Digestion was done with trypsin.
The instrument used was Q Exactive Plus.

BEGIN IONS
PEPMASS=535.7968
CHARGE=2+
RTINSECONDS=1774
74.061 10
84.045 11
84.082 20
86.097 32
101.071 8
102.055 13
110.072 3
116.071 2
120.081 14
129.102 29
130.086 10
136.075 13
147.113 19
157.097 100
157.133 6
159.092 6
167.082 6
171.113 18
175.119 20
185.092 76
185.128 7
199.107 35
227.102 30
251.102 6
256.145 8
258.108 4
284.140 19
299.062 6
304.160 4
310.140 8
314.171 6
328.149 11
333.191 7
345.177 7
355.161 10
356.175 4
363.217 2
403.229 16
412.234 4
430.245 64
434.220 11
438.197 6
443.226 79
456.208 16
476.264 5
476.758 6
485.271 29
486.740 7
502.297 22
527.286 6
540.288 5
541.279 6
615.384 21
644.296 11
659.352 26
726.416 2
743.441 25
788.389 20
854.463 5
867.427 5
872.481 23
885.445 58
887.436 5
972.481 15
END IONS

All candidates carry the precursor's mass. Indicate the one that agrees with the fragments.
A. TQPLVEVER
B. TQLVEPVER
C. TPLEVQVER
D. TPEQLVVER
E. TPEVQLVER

The answer is D.

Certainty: confident
Annotation: 199.107: b2 | 86.097: imm. L/I | 485.271: y8 2+ | 743.441: y6 | 872.481: y7 | 502.297: y4 | 615.384: y5 | 175.119: y1 | 171.113: a2 | 456.208: b4 | 403.229: y3 | 102.055: imm. E | 84.045: imm. E-H2O | 328.149: b3 | 355.161: PEQ internal | 74.061: a1 | 310.140: b3-H2O | 101.071: imm. Q | 438.197: b4-H2O | 476.758: y8-NH3 2+ | 527.286: precursor-NH3 2+ | 476.264: y8-H2O 2+ | 854.463: y7-H2O | 304.160: y2 | 363.217: y6-H2O 2+ | 726.416: y6-NH3